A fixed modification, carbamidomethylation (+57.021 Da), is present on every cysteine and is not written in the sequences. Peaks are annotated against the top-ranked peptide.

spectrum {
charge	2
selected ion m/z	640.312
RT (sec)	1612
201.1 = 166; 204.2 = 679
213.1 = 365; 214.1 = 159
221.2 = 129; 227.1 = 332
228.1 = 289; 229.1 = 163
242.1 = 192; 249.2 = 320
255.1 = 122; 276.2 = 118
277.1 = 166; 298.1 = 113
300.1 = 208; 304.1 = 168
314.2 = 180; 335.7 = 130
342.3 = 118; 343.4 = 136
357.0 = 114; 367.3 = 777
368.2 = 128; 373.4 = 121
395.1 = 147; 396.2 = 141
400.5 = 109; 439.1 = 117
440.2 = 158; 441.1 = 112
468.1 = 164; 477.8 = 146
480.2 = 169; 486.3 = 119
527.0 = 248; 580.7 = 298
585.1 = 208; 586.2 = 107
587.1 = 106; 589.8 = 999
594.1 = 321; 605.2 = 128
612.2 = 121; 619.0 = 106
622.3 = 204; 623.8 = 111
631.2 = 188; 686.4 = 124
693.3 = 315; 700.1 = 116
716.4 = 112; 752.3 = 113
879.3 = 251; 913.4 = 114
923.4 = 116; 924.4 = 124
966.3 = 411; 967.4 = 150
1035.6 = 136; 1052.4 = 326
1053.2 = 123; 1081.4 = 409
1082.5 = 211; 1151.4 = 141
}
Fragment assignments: 204.2 is y2, 367.3 is y3, 480.2 is y4, 594.1 is y5, 693.3 is y6, 879.3 is y8, 966.3 is y9, 1081.4 is y10, 589.8 is y11^2+, 314.2 is b3, 686.4 is b7, 913.4 is b9, 440.2 is b5-H2O or y8^2+, 631.2 is prec-H2O^2+, 368.2 is y3 M+1, 967.4 is y9 M+1, 1082.5 is y10 M+1
Candidate: TPDSGEVNIYGK
P(correct): 0.99
Modifications: none
Monoisotopic mass: 1278.6092 Da
From protein: Putative ABC transporter ATP-binding protein YjkB (yjkB, O34756)
Location: 67-78
Species: Bacillus subtilis
Observed mass: 1278.609 Da

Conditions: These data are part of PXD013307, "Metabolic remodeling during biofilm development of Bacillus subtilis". Species sampled: Bacillus subtilis subsp. subtilis NCIB 3610 = ATCC 6051 = DSM 10. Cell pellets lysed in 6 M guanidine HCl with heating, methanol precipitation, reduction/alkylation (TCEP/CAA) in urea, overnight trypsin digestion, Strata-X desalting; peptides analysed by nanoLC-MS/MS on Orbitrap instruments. Experimental condition: strain: NCIB 3610; material: pellicle biofilm cells; time: 32 h. The digestion used trypsin. Fragmentation by HCD. MS2 resolution: low (0.5 m/z tolerance).